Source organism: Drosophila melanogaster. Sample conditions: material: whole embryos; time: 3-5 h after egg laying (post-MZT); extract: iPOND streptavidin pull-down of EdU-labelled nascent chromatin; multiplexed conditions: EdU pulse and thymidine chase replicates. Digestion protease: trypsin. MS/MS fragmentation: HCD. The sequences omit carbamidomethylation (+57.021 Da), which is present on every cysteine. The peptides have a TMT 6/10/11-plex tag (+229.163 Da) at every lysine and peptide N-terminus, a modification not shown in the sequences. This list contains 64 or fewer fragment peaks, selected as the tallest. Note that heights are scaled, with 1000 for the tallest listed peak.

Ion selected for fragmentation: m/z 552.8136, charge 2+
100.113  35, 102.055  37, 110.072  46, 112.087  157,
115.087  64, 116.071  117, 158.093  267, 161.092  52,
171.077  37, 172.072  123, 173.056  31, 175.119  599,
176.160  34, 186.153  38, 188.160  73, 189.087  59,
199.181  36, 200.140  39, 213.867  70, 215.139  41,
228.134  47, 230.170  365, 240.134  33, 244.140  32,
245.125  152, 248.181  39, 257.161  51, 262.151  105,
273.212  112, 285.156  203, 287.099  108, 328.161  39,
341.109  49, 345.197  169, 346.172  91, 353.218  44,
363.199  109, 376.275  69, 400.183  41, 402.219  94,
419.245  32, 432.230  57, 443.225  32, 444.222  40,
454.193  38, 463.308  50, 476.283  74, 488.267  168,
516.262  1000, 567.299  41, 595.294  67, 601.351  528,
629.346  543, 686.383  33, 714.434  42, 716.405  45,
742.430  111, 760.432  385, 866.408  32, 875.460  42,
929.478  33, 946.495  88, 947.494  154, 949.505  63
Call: DGNLITSR
Estimated confidence: 0.90
Other possibilities: DGNIITSR 0.10
Leucine and isoleucine cannot be told apart here.
PTMs: only the fixed ones | Elemental formula: C43[13C]4H82N13[15N]O16 | Theoretical neutral mass: 1103.6138 Da | Precursor mass error: -1.0 ppm | Matched intensity: 74% | Measured neutral mass: 1103.613 Da | Residues whose order the peaks leave open: none
Annotated peaks, assuming the first: 112.087 = R-NH3 immonium; 158.093 = y(1)-NH3; 161.092 = internal-TS-CO; 171.077 = internal-TS-H2O; 172.072 = internal-GN; 175.119 = y(1); 189.087 = internal-TS; 200.140 = internal-NL-CO; 215.139 = internal-IT; 228.134 = internal-NL; 230.170 = cleaved tag; 244.140 = y(2)-H2O; 245.125 = y(2)-NH3; 262.151 = y(2); 285.156 = internal-GNL; 345.197 = b(1); 346.172 = y(3)-NH3; 363.199 = y(3); 402.219 = b(2); 476.283 = y(4); 488.267 = a(3); 516.262 = b(3); 601.351 = a(4); 629.346 = b(4); 686.383 = y(6)-NH3; 714.434 = a(5); 742.430 = b(5); 760.432 = y(7)